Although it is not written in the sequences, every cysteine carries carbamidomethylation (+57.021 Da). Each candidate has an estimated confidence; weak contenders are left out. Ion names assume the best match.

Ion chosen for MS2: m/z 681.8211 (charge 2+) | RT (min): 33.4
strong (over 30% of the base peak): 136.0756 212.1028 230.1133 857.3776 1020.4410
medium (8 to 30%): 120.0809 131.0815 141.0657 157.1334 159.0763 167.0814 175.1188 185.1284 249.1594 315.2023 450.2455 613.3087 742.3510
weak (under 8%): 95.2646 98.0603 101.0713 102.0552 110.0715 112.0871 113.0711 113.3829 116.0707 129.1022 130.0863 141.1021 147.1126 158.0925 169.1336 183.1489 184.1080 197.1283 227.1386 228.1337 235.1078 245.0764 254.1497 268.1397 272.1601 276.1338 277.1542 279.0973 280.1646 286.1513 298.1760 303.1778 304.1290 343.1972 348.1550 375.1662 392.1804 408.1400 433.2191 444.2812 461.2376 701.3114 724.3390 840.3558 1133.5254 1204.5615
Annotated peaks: 101.0713 immonium Q, 102.0552 immonium E, 112.0871 immonium R-NH3, 120.0809 immonium F, 131.0815 a2, 136.0756 immonium Y, 141.0657 b2-H2O, 157.1334 int(AL-CO), 158.0925 y1-NH3, 159.0763 b2, 175.1188 y1, 185.1284 int(AL), 212.1028 b3-H2O, 230.1133 b3, 245.0764 int(DE), 249.1594 int(LY-CO), 254.1497 int(SAL-H2O), 272.1601 int(SAL), 276.1338 int(FQ), 277.1542 int(LY), 279.0973 int(YD), 286.1513 y2-NH3, 303.1778 y2, 315.2023 a4, 343.1972 b4, 392.1804 int(LYD), 408.1400 int(YDE), 433.2191 y3-NH3, 450.2455 y3, 613.3087 y4, 724.3390 y5-H2O, 742.3510 y5, 840.3558 y6-NH3, 857.3776 y6, 1020.4410 y7, 1133.5254 y8, 1204.5615 y9
Proposed peptides:
- ASALYDEYFQR [99%]
Chemical formula: C62H87N15O20
Theoretical neutral mass: 1361.6252 Da
Mass error: +1.8 ppm
Explained intensity: 85%
Cleavages seen: 9 of 10
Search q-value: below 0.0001
Source protein: Putrescine-binding periplasmic protein (potD, B6ELV1)
Position in protein: 332-342
Organism: Aliivibrio salmonicida
Observed mass: 1361.628 Da
Stretches of unproven order: A1-S2

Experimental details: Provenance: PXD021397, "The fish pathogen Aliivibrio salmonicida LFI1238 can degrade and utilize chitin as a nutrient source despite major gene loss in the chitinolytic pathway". Sample species: Aliivibrio salmonicida LFI1238. The proteins were cleaved with trypsin. The mass spectrometer used was Q Exactive, with HCD as the fragmentation method.